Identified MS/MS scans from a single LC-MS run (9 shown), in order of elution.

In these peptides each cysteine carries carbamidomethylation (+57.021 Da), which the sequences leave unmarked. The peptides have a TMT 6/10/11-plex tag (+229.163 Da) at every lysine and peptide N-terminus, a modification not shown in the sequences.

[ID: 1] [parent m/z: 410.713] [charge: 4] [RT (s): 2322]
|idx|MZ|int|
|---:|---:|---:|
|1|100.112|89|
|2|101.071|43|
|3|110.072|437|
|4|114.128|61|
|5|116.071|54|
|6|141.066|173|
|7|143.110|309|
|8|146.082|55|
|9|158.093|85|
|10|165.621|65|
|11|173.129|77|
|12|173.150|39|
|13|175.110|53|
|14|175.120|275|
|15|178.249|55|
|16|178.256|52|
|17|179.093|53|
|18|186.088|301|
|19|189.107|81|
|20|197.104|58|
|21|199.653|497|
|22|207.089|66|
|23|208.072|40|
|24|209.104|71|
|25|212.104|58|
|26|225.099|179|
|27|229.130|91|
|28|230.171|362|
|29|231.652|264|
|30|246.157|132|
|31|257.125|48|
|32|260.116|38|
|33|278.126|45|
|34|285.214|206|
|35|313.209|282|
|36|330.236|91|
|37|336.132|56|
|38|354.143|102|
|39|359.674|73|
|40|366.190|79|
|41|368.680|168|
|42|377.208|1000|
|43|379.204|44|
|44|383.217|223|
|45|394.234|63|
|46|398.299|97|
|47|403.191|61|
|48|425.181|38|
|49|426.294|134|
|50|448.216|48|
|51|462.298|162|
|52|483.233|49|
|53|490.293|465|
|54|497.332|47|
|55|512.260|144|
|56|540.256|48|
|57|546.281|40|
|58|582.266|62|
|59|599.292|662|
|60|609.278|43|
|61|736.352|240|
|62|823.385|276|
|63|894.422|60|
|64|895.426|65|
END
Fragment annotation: {"110.072": "imm H", "158.093": "y(1)-NH3", "175.120": "y(1)", "186.088": "int AGG", "197.104": "int SH-CO", "207.089": "int SH-H2O", "209.104": "int HA", "225.099": "int SH", "229.130": "y(2)-NH3", "230.171": "intact tag", "246.157": "y(2)", "257.125": "int AGGA", "336.132": "int HSE-H2O", "354.143": "int HSE", "359.674": "y(6)-H2O++", "366.190": "y(3)-NH3", "368.680": "y(6)++", "377.208": "b(1)", "383.217": "y(3)", "403.191": "y(7)-H2O++", "425.181": "int SEHA", "426.294": "b(2)-CH4SO", "462.298": "a(2)", "483.233": "y(9)++", "490.293": "b(2)", "497.332": "b(3)-CH4SO", "512.260": "y(4)", "540.256": "y(11)++", "582.266": "y(5)-NH3", "599.292": "y(5)", "736.352": "y(6)", "823.385": "y(7)", "894.422": "y(8)", "895.426": "y(8) isotope"}
Proposed peptides: {"M(ox)IAGGAASHSEHAR": "confident"}
Cleavages seen: 12 of 13 | Organism: Desulfitobacterium hafniense | Order not fixed by the main ion series: none

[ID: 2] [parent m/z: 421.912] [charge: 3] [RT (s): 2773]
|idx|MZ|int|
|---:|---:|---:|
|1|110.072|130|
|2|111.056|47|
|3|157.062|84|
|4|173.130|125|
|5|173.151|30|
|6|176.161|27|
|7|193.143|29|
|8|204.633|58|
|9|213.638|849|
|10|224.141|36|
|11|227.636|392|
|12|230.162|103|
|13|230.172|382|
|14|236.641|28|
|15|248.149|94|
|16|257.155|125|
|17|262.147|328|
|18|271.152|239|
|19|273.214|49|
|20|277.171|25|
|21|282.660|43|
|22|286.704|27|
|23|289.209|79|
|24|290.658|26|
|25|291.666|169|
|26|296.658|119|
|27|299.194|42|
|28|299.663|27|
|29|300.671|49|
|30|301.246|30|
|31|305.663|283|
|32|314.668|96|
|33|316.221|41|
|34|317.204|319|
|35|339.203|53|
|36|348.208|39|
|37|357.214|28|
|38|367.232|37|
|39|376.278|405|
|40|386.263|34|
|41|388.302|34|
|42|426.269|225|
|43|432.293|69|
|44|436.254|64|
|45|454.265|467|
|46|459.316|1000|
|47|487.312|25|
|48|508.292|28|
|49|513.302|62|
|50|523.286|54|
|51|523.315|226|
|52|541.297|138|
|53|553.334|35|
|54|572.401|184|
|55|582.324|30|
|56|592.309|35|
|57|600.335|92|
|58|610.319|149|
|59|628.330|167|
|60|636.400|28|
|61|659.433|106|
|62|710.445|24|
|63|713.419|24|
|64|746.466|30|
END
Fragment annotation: {"110.072": "imm H", "227.636": "b(2)++", "230.172": "intact tag", "262.147": "b(3)-H2O++", "271.152": "b(3)++", "289.209": "a(1)", "305.663": "b(4)-H2O++", "314.668": "b(4)++", "317.204": "b(1)", "376.278": "y(1)", "426.269": "a(2)", "436.254": "b(2)-H2O", "454.265": "b(2)", "459.316": "y(2)-CH4SO", "513.302": "a(3)", "523.286": "b(3)-H2O", "523.315": "y(2)", "541.297": "b(3)", "572.401": "y(3)-CH4SO", "600.335": "a(4)", "610.319": "b(4)-H2O", "628.330": "b(4)", "636.400": "y(3)", "659.433": "y(4)-CH4SO", "746.466": "y(5)-CH4SO"}
Proposed peptides: {"SHSSIM(ox)K": "confident"}
Cleavages seen: 6 of 6 | Organism: Desulfitobacterium hafniense | Order not fixed by the main ion series: none

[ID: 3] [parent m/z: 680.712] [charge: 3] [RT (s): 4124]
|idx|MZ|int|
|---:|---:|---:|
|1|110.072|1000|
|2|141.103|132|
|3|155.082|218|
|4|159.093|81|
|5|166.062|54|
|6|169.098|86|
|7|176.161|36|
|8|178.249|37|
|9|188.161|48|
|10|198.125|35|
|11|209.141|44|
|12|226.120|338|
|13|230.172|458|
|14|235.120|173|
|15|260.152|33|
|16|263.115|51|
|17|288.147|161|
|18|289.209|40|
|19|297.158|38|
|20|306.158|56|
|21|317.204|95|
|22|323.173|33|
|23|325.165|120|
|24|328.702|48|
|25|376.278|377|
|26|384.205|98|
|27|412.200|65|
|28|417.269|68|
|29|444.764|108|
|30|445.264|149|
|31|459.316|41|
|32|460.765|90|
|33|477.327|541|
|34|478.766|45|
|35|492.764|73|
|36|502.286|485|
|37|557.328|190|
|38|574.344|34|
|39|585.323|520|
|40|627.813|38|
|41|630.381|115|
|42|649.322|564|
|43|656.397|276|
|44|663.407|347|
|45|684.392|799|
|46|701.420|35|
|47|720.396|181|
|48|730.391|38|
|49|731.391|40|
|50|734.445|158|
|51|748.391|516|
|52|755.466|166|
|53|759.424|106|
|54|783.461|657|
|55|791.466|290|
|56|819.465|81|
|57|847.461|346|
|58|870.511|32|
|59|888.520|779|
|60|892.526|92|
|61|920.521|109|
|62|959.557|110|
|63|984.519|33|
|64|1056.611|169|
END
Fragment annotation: {"110.072": "imm H", "141.103": "int PA-CO", "155.082": "int PG", "159.093": "imm W", "169.098": "int PA", "226.120": "int APG", "230.172": "intact tag", "235.120": "int HP", "289.209": "a(1)", "297.158": "int APGA", "306.158": "int HPA", "317.204": "b(1)", "323.173": "int PAPG", "376.278": "y(1)", "412.200": "int PGAW", "417.269": "a(2)", "444.764": "y(6)++", "445.264": "b(2)", "459.316": "y(2)-H2O", "477.327": "y(2)", "492.764": "b(7)++", "502.286": "b(3)", "585.323": "b(4)-CH4SO", "649.322": "b(4)", "663.407": "y(3)", "684.392": "b(5)-CH4SO", "720.396": "a(5)", "734.445": "y(4)", "748.391": "b(5)", "783.461": "b(6)-CH4SO", "791.466": "y(5)", "819.465": "a(6)", "847.461": "b(6)", "870.511": "y(6)-H2O", "888.520": "y(6)", "920.521": "b(7)-CH4SO", "959.557": "y(7)", "984.519": "b(7)", "1056.611": "y(8)"}
Proposed peptides: {"SQGM(ox)VVHPAPGAWTK": "confident"}
Cleavages seen: 14 of 14 | Organism: Desulfitobacterium hafniense | Order not fixed by the main ion series: none

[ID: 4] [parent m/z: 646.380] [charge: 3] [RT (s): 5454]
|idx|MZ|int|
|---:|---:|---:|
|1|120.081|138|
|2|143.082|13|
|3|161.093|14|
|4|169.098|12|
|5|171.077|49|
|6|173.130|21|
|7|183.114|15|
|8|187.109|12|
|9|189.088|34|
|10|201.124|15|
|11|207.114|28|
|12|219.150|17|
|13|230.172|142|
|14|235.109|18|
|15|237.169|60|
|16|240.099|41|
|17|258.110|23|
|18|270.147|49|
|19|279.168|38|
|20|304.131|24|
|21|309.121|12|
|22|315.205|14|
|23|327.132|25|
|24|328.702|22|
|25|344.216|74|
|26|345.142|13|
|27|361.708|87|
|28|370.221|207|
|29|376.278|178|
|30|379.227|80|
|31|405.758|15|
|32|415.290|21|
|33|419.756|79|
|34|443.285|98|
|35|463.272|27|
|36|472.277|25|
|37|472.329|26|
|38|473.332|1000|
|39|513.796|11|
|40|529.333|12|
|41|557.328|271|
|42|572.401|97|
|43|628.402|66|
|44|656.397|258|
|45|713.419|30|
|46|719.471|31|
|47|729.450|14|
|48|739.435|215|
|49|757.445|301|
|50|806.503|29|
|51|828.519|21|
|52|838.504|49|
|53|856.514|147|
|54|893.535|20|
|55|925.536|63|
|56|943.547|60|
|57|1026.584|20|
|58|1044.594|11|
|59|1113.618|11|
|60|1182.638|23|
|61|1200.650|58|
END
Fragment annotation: {"120.081": "imm F", "161.093": "int ST-CO", "169.098": "int VS-H2O", "171.077": "int ST-H2O", "173.130": "int VT-CO", "183.114": "int VT-H2O", "187.109": "int VS", "189.088": "int ST", "201.124": "int VT", "207.114": "int SF-CO", "230.172": "intact tag", "235.109": "int SF", "237.169": "y(2)++", "344.216": "b(1)", "376.278": "y(1)", "415.290": "a(2)", "443.285": "b(2)", "473.332": "y(2)", "529.333": "a(3)", "557.328": "b(3)", "572.401": "y(3)", "628.402": "a(4)", "656.397": "b(4)", "719.471": "y(4)", "729.450": "a(5)", "739.435": "b(5)-H2O", "757.445": "b(5)", "806.503": "y(5)", "828.519": "a(6)", "838.504": "b(6)-H2O", "856.514": "b(6)", "893.535": "y(6)", "925.536": "b(7)-H2O", "943.547": "b(7)", "1026.584": "b(8)-H2O", "1044.594": "b(8)", "1113.618": "b(9)-H2O", "1200.650": "b(10)-H2O"}
Proposed peptides: {"NVNVTVSTSSFVPK": "confident"}
Cleavages seen: 13 of 13 | Organism: Desulfitobacterium hafniense | Order not fixed by the main ion series: none

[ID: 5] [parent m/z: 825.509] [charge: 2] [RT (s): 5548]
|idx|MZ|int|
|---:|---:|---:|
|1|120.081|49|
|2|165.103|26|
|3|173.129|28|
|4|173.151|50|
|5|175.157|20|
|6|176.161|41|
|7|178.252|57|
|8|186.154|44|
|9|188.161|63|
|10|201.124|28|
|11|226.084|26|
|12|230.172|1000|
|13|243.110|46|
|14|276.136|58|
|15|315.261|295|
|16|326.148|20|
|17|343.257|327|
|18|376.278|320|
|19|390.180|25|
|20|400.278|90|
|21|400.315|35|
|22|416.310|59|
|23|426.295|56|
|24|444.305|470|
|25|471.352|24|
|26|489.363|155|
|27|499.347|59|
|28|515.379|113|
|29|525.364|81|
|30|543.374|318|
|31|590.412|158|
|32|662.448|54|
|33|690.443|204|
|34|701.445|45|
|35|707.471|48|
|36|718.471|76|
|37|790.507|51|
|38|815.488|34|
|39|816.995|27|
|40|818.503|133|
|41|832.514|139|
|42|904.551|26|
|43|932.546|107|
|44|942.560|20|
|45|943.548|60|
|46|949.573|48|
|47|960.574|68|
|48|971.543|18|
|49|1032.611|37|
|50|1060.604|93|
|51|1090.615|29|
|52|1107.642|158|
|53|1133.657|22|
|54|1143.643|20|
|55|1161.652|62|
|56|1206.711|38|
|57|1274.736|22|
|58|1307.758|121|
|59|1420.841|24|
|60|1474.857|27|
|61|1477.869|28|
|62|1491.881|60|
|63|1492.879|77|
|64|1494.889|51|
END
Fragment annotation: {"120.081": "imm F", "173.129": "int TV-CO", "201.124": "int TV", "230.172": "intact tag", "243.110": "int QN", "276.136": "int FQ", "315.261": "a(1)", "343.257": "b(1)", "376.278": "y(1)", "390.180": "int FQN", "416.310": "a(2)", "426.295": "b(2)-H2O", "444.305": "b(2)", "471.352": "y(2)-H2O", "489.363": "y(2)", "515.379": "a(3)", "525.364": "b(3)-H2O", "543.374": "b(3)", "590.412": "y(3)", "662.448": "a(4)", "690.443": "b(4)", "701.445": "y(4)-NH3", "718.471": "y(4)", "790.507": "a(5)", "815.488": "y(5)-NH3", "816.995": "p-NH3++", "818.503": "b(5)", "832.514": "y(5)", "904.551": "a(6)", "932.546": "b(6)", "942.560": "y(6)-H2O", "943.548": "y(6)-NH3", "960.574": "y(6)", "1032.611": "a(7)", "1060.604": "b(7)", "1090.615": "y(7)-NH3", "1107.642": "y(7)", "1133.657": "a(8)", "1143.643": "b(8)-H2O", "1161.652": "b(8)", "1206.711": "y(8)", "1274.736": "b(9)", "1307.758": "y(9)"}
Proposed peptides: {"ITVFQNQTLK": "confident"}
Cleavages seen: 9 of 9 | Organism: Desulfitobacterium hafniense | Order not fixed by the main ion series: none

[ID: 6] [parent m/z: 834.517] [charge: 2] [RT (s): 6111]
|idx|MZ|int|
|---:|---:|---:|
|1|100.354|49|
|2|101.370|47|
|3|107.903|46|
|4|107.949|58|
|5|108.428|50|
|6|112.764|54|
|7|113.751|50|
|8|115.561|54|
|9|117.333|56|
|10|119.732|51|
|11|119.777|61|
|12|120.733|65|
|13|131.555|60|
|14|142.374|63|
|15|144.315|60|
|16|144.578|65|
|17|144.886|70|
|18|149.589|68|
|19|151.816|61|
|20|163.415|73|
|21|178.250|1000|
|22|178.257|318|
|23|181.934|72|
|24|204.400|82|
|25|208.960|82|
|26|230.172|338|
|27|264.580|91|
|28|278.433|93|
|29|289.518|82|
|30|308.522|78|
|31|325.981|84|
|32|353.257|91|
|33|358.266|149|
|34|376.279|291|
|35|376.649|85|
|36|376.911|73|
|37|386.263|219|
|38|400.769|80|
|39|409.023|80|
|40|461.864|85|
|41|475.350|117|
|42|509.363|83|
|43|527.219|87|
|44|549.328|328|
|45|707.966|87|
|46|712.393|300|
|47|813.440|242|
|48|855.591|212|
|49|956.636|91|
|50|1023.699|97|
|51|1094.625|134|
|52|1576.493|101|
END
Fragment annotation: {"230.172": "intact tag", "358.266": "a(2)", "376.279": "y(1)", "386.263": "b(2)", "475.350": "y(2)", "549.328": "b(3)", "712.393": "b(4)", "813.440": "b(5)", "855.591": "y(6)", "956.636": "y(7)", "1094.625": "b(8)"}
Proposed peptides: {"GVYYTPLAVVK": "confident"}
Cleavages seen: 7 of 10 | Organism: Desulfitobacterium hafniense | Order not fixed by the main ion series: G1-V2, P6-A8

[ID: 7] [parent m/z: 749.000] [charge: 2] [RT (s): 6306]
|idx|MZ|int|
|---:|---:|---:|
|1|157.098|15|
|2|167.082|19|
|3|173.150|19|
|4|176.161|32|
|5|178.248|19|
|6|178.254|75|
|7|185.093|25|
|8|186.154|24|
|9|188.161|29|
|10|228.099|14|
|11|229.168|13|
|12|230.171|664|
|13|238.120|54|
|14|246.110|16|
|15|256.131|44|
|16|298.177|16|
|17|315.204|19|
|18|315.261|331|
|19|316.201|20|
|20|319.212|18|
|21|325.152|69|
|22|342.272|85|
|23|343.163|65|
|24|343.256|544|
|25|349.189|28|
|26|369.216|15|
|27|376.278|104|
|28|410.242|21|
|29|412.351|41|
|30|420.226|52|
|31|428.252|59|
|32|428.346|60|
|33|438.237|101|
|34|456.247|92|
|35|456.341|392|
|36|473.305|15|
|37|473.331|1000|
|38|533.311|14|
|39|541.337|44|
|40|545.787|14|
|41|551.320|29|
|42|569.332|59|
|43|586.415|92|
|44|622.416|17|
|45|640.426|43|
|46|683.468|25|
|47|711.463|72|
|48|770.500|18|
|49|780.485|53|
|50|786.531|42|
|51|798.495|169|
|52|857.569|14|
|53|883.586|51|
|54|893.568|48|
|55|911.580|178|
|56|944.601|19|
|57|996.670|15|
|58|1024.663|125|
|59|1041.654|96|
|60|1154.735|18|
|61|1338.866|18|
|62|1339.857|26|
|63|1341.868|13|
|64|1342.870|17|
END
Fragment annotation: {"157.098": "int PS-CO", "167.082": "int PS-H2O", "185.093": "int PS", "228.099": "int SAS-H2O", "230.171": "intact tag", "238.120": "int PSA-H2O", "246.110": "int SAS", "256.131": "int PSA", "298.177": "int LPS", "315.261": "a(1)", "343.163": "int PSAS", "343.256": "b(1)", "369.216": "int LPSA", "376.278": "y(1)", "428.346": "a(2)", "456.247": "int PSASL", "456.341": "b(2)", "473.331": "y(2)", "569.332": "int PSASLI", "586.415": "y(3)", "622.416": "b(4)-H2O", "640.426": "b(4)", "683.468": "a(5)", "711.463": "b(5)", "770.500": "a(6)", "780.485": "b(6)-H2O", "786.531": "y(5)", "798.495": "b(6)", "857.569": "y(6)", "883.586": "a(7)", "893.568": "b(7)-H2O", "911.580": "b(7)", "944.601": "y(7)", "996.670": "a(8)", "1024.663": "b(8)", "1041.654": "y(8)", "1154.735": "y(9)"}
Proposed peptides: {"ILPSASLIPK": "confident"}
Cleavages seen: 9 of 9 | Organism: Desulfitobacterium hafniense | Order not fixed by the main ion series: none

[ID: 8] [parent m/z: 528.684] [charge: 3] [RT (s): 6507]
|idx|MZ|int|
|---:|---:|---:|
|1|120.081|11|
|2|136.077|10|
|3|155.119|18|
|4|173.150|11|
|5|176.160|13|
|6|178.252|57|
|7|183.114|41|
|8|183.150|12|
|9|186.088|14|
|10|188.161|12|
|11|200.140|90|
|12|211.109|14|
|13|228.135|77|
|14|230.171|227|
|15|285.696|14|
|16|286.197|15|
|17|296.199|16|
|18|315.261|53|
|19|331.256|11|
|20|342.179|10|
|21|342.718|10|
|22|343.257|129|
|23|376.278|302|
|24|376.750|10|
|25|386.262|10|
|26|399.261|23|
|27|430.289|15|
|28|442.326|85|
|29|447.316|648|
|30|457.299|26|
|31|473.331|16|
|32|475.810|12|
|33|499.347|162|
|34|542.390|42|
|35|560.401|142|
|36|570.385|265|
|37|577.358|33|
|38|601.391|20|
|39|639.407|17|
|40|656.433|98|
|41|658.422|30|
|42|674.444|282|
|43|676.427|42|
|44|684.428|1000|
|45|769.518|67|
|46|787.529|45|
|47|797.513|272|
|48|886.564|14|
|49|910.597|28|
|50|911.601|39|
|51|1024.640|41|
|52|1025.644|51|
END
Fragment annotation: {"186.088": "int AN", "200.140": "int NI-CO", "228.135": "int NI", "230.171": "intact tag", "315.261": "a(1)", "342.179": "int VGAN", "343.257": "b(1)", "376.278": "y(1)", "430.289": "y(2)-NH3", "442.326": "b(2)", "447.316": "y(2)", "499.347": "b(3)", "542.390": "y(3)-H2O", "560.401": "y(3)", "570.385": "b(4)", "656.433": "y(4)-H2O", "674.444": "y(4)", "684.428": "b(5)", "769.518": "a(6)", "787.529": "y(5)", "797.513": "b(6)", "910.597": "b(7)", "1024.640": "b(8)", "1025.644": "b(8) isotope"}
Proposed peptides: {"IVGANILNIAK": "confident"}
Cleavages seen: 10 of 10 | Organism: Desulfitobacterium hafniense | Order not fixed by the main ion series: none

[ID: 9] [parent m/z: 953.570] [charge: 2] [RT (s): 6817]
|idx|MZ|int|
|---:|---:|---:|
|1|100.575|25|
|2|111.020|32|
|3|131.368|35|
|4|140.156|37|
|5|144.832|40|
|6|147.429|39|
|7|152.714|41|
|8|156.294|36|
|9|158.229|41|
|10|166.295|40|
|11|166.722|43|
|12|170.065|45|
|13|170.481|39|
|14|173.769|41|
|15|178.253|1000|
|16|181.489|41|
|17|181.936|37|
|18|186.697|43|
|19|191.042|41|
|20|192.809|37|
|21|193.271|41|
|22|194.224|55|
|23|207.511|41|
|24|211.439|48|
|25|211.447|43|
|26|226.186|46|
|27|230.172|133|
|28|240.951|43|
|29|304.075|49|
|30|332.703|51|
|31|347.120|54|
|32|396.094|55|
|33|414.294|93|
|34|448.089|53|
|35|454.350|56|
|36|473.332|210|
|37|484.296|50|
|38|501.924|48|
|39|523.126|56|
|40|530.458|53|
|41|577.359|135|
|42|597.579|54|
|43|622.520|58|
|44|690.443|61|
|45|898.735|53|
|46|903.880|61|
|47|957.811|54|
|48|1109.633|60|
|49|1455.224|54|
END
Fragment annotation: {"230.172": "intact tag", "414.294": "b(2)", "473.332": "y(2)", "577.359": "b(3)", "690.443": "b(4)", "1109.633": "b(9)"}
Proposed peptides: {"IAYLFASGGIPNPK": "fairly confident"}
Cleavages seen: 5 of 13 | Organism: Desulfitobacterium hafniense | Order not fixed by the main ion series: I1-A2, F5-G9, I10-N12, P13-K14

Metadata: This one is from Desulfitobacterium hafniense DCB-2. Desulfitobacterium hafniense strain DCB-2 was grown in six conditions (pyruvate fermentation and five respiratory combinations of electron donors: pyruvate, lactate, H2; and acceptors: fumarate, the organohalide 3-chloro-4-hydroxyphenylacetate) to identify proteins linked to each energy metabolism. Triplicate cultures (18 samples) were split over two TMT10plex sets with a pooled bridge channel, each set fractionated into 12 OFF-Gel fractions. Sample details: strain: DCB-2; material: cells; extract: OFF-Gel peptide fraction; fraction: 12. The proteins were cleaved with trypsin. Precursors were fragmented using HCD; instrument: Orbitrap Fusion Lumos.